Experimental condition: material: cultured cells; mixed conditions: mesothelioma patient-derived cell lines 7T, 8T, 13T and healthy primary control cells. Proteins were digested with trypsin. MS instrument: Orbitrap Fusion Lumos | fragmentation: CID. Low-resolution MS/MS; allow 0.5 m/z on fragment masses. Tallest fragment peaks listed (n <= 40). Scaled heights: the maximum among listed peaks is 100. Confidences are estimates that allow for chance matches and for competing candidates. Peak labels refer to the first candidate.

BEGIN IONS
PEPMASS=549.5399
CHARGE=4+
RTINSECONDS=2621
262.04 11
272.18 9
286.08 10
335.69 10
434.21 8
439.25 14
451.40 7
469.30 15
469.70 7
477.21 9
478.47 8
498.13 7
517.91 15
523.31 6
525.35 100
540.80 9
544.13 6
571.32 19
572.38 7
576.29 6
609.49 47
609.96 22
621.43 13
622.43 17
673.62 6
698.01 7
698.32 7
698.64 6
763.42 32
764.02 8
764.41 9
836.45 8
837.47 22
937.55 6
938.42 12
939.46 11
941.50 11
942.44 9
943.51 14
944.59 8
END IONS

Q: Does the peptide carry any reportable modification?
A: Yes. The peptide carries the following: a TMTpro tag on the N-terminus and a TMTpro tag on K11.

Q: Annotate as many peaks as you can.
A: 836.45 y4 | 937.55 y5 | 469.30 y5²⁺ | 576.29 y7²⁺ | 698.01 y9²⁺ | 763.42 y10²⁺ | 434.21 b1 | 571.32 b2 | 286.08 b2²⁺ | 335.69 b3²⁺ | 272.18 y2-H2O | 517.91 y6-H2O²⁺

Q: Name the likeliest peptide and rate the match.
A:
  [TMTpro]-EHVMNEVDTNK[TMTpro]DR	very high